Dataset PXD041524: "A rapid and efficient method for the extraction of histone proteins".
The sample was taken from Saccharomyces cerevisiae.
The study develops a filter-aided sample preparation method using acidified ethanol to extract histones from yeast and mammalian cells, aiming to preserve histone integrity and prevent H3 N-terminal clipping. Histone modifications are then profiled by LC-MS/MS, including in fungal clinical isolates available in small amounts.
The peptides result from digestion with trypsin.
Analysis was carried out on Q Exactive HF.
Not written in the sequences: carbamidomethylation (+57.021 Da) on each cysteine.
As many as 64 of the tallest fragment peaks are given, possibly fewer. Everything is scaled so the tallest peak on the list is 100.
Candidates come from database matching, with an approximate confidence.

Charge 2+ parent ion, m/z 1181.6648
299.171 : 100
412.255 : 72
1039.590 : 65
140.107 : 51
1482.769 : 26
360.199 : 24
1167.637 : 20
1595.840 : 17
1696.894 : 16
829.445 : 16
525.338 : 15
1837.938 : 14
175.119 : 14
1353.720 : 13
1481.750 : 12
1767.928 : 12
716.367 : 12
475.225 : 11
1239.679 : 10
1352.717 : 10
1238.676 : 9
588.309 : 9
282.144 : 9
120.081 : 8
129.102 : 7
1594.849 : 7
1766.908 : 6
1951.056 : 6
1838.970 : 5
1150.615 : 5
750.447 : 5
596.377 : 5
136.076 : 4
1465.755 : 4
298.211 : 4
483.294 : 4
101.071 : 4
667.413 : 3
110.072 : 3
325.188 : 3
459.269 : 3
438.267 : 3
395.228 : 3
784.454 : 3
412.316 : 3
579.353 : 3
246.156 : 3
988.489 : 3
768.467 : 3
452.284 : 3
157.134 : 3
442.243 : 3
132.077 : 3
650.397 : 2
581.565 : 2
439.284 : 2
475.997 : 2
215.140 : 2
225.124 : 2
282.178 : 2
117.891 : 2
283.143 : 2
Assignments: 299.171 = b_2+, 412.255 = b_3+, 1039.590 = y_9+, 360.199 = y_3+, 1167.637 = y_10+, 829.445 = y_7+, 525.338 = b_4+, 175.119 = y_1+, 1353.720 = y_12+ isotope, 1481.750 = y_13+, 716.367 = y_6+, 475.225 = y_4+, 1239.679 = y_11+ isotope, 1352.717 = y_12+, 1238.676 = y_11+, 588.309 = y_5+, 282.144 = b_2-NH3+, 1594.849 = y_14+, 1951.056 = y_18+, 1150.615 = y_10-NH3+, 750.447 = b_7-H2O+, 596.377 = b_5+, 298.211 = internal K[Propionyl]I, 101.071 = imm(Q), 667.413 = b_6+, 395.228 = b_3-NH3+, 579.353 = b_5-NH3+, 246.156 = y_2+, 768.467 = b_7+, 452.284 = internal QPIL, 215.140 = internal TI
Putative IDs:
- NK[Propionyl]IIAATIENAQPILQIDNAR, 90%
Elemental formula: C103H176N30O33 | Monoisotopic mass: 2361.3016 Da | Intensity explained: 68% | Cleavages seen: 18 of 20 | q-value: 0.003 | From protein: Keratin, type I cytoskeletal 16 (KRT16, P08779) | Species: Homo sapiens | Precursor neutral mass: 2361.315 Da | Order not fixed by the main ion series: N1-K2, P13-I14